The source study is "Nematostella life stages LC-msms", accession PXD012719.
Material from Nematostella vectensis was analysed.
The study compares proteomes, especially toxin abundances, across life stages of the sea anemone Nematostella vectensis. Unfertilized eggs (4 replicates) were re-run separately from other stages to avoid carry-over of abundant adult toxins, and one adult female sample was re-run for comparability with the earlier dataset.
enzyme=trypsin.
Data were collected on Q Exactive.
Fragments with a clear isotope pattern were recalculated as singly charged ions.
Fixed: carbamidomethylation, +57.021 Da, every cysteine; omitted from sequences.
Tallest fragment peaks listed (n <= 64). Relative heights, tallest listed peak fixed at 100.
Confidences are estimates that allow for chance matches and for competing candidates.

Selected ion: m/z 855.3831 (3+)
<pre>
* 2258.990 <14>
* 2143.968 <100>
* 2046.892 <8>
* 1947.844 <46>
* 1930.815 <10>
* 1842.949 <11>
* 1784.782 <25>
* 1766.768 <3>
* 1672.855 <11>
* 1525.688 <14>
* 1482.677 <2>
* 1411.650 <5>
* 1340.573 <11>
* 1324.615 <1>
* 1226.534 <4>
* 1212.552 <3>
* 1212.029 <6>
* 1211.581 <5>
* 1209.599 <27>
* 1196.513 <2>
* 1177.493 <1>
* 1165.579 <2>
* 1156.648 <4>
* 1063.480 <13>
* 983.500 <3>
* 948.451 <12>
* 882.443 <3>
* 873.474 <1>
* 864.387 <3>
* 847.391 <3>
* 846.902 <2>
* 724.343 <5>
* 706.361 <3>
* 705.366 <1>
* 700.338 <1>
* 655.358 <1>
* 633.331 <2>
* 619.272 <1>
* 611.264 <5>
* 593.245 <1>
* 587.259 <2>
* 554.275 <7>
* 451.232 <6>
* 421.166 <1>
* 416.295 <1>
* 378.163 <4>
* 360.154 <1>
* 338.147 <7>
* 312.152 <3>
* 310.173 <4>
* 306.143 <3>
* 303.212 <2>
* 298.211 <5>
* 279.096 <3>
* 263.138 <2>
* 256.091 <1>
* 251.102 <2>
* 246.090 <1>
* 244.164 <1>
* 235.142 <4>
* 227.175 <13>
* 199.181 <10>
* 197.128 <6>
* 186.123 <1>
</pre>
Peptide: [Carbamyl]-VYDPVYGSDGKNYDNECELKR
ID confidence: likely
Observed mass: 2563.127 Da
Ion assignments: y2 303.21, y3 416.30, y5 705.37, y7 948.45, y8 1063.48, y9 1226.53, y10 1340.57, y12 1525.69, y14^2+ 864.39, y15 1784.78, y16 1947.84, y17 2046.89, y18 2143.97, y19 2258.99, b2 306.14, b3 421.17, y15-18 1766.77, y16-17 1930.82, internal GK 186.12, internal PV 197.13, internal VY-28 235.14, internal YD-28 251.10, internal VY 263.14, internal YD 279.10, internal DPV 312.15, internal PVYGSD 619.27